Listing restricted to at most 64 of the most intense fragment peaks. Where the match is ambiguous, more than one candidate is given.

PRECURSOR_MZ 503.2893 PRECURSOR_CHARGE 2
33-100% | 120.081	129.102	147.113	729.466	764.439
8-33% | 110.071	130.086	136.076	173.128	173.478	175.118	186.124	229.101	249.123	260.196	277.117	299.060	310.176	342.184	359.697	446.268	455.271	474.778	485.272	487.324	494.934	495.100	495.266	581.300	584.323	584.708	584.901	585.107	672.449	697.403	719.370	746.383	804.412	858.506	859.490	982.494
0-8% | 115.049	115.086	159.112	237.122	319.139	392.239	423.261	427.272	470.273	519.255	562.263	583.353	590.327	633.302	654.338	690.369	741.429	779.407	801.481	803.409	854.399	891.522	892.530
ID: FEK(gg)NILK
Match confidence: 0.99
PTMs: a diglycine remnant of ubiquitin on K3
Chemical formula: C46H76N12O13
Intensity explained: 44%
Bond coverage: 6 of 6
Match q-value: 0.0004
Source protein: Tryptophan 2,3-dioxygenase (Tdo2, P48776)
Position in protein: 226-232
Taxon: Mus musculus
Order not shown by the fragments: none
Ions assigned:
  120.081 immonium F
  129.102 y1-H2O
  130.086 y1-NH3
  147.113 y1
  249.123 a2
  260.196 y2
  277.117 b2
  470.273 K(gg)NI internal
  487.324 y4
  519.255 b3
  583.353 K(gg)NIL internal
  633.302 b4
  729.466 y5
  746.383 b5
  858.506 y6

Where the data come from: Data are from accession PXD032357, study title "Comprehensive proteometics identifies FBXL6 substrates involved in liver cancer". The sample was taken from Mus musculus. Experimental condition: material: liver tissue; health: normal tissue. The sample was digested using trypsin. Spectra from Orbitrap Fusion, fragmentation method HCD.